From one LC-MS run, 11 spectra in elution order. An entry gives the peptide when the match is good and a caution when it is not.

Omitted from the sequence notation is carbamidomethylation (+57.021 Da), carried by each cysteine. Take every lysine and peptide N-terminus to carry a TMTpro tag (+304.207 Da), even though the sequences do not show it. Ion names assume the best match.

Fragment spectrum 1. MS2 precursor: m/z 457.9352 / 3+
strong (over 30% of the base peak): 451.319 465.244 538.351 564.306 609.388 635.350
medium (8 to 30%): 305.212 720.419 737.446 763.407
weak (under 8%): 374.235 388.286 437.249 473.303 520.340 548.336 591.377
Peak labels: y1 +K 451.319; y2 +S 538.351; y3 +A 609.388; y4 +Q 737.446; b1 +C 465.244; b3 +VA 635.350; b4 +Q 763.407; y2-H2O 520.340; y3-H2O 591.377; y4-NH3 720.419; a1 437.249; intact tag 305.212
Rank 1: CVAQASK
P(correct): 99%

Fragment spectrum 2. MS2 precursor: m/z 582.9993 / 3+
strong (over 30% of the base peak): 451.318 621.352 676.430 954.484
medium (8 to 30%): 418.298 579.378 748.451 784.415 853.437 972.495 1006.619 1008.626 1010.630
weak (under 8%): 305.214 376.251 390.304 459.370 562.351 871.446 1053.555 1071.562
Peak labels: y1 +K 451.318; y2 +Q 579.378; y3 +P 676.430; b3 +TTN 621.352; b4 +Y 784.415; b5 +S 871.446; b6 +T 972.495; b7 +V 1071.562; y2-NH3 562.351; b5-H2O 853.437; b6-H2O 954.484; b7-H2O 1053.555; intact tag 305.214
Rank 1: TTNYSTVPQK
P(correct): 99%

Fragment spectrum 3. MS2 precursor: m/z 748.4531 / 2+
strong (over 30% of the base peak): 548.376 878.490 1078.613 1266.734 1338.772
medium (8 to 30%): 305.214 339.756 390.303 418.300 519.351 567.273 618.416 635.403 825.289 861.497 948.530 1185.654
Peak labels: y2 +PK 548.376; y3 +S 635.403; y5 +EN 878.490; y7 +TV 1078.613; b1 +L 418.300; b2 +T 519.351; b3 +V 618.416; b5 +EN 861.497; b6 +S 948.530; a1 390.303; intact tag 305.214
Rank 1: LTVENSPK
P(correct): 99%

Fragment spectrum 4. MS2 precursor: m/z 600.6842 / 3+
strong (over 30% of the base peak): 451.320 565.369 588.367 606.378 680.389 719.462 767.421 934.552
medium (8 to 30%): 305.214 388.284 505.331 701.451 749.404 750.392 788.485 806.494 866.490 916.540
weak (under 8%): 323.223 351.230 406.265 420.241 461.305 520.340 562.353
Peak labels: y1 +K 451.320; y3 +DN 680.389; y4 +S 767.421; y5 +V 866.490; b1 +T 406.265; b2 +V 505.331; b3 +T 606.378; b4 +I 719.462; b5 +S 806.494; b6 +Q 934.552; y4-H2O 749.404; y4-NH3 750.392; b3-H2O 588.367; b4-H2O 701.451; b5-H2O 788.485; b6-H2O 916.540; intact tag 305.214
Rank 1: TVTISQVSDNK
P(correct): 99%

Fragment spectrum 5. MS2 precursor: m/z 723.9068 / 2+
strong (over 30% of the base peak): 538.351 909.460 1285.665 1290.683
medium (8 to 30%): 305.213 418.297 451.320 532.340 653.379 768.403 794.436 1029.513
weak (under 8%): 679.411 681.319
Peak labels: y1 +K 451.320; y2 +S 538.351; y3 +D 653.379; y4 +D 768.403; y6 +NF 1029.513; b1 +I 418.297; b2 +N 532.340; b3 +F 679.411; b4 +D 794.436; b5 +D 909.460; intact tag 305.213
Rank 1: INFDDSK
P(correct): 99%

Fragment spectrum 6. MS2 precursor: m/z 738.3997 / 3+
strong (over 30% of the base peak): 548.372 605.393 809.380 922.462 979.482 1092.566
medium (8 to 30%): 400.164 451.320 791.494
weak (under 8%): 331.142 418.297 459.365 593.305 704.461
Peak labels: y1 +K 451.320; y2 +P 548.372; y3 +G 605.393; y4 +V 704.461; y5 +S 791.494; b2 +QC 593.305; b4 +SE 809.380; b5 +L 922.462; b6 +G 979.482; b7 +I 1092.566; int. GIC 331.142
Rank 1: QCSELGICAVSVGPK
P(correct): 99%

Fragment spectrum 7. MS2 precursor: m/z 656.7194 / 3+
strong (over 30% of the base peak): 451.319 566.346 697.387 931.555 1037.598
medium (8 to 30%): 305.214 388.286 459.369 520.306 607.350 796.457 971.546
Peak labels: y1 +K 451.319; y2 +D 566.346; y3 +M 697.387; y4 +V 796.457; y7 +GLA 1037.598; b5 931.555; b6-NH3 971.546; intact tag 305.214
Rank 1: LIRDEGLAVMDK
P(correct): 90%

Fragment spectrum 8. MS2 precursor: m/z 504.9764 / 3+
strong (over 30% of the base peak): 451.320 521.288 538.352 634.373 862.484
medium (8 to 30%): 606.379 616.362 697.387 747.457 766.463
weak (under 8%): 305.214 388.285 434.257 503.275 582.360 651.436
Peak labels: y1 +K 451.320; y2 +S 538.352; y3 +L 651.436; y4 +D 766.463; b1 +E 434.257; b2 +S 521.288; b3 +I 634.373; b4 +L 747.457; b5 +D 862.484; b2-H2O 503.275; b3-H2O 616.362; a3 606.379; intact tag 305.214
Rank 1: ESILDLSK
P(correct): 99%

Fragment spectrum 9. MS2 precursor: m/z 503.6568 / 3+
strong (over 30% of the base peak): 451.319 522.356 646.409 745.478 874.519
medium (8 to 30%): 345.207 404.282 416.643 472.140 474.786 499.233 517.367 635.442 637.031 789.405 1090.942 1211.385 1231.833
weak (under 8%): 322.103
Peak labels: y1 +K 451.319; y2 +A 522.356; y3 +L 635.442; b1 +V 404.282; b2 +I 517.367; b3 +E 646.409; b4 +V 745.478; b5 +E 874.519
Rank 1: VIEVELAK
P(correct): 99%

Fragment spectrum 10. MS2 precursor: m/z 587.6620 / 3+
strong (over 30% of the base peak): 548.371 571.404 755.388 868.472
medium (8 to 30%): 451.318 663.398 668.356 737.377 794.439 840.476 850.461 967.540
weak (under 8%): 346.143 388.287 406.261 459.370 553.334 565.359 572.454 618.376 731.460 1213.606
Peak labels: y1 +K 451.318; y2 +P 548.371; y3 +D 663.398; y4 +M 794.439; b1 +T 406.261; b2 +F 553.334; b3 +D 668.356; b4 +S 755.388; b5 +I 868.472; b6 +V 967.540; b8 +MD 1213.606; b4-H2O 737.377; b5-H2O 850.461; a5 840.476; int. VMD 346.143
Rank 1: TFDSIVMDPK
P(correct): 99%

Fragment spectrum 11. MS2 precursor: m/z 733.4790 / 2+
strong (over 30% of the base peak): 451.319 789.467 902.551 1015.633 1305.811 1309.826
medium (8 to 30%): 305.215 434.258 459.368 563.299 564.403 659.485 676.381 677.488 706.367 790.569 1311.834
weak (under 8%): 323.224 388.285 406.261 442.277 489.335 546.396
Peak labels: y1 +K 451.319; y2 +L 564.403; y3 +L 677.488; y4 +L 790.569; b1 +E 434.258; b2 +E 563.299; b3 +L 676.381; b4 +L 789.467; b5 +L 902.551; b6 +L 1015.633; y2-H2O 546.396; a1 406.261; intact tag 305.215
Rank 1: EELLLLK
P(correct): 55%
Other contenders: EEILLIK, probability 40%
These differ only by I and L, which have the same mass.

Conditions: Sample: Homo sapiens. Conditions of this sample: run type: fraction series; extract: whole proteome (no phospho-enrichment); tmt channels: vehicle (DMSO) or ALK inhibitor (AL1), monoculture or coculture with fibroblasts, 4 replicates each; fraction: 16. Digestion of the proteins employed trypsin. Acquisition instrument: Q Exactive.